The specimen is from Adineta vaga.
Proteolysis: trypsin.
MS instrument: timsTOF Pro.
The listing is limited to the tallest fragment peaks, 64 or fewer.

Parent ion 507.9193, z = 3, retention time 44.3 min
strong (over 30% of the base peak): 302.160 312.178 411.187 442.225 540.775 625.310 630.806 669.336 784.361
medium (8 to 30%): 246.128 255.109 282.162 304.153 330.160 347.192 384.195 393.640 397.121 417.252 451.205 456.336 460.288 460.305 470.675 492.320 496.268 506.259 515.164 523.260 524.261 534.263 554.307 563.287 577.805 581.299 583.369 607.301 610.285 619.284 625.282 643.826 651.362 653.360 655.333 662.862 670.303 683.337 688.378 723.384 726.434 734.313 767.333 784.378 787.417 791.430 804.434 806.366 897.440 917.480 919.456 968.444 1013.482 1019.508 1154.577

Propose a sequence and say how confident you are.
1. HLC[+57.0215]LTLDDIEHR, probability 99%

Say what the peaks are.
304.153,b5-H2O^2
312.178,y2
411.187,b3
496.268,a4
506.259,b4-H2O
524.261,b4
554.307,y4
607.301,b5-H2O
625.310,b5
669.336,y5
767.333,y6-NH3
784.361,y6
897.440,y7
968.444,b8

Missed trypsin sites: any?
Zero missed sites.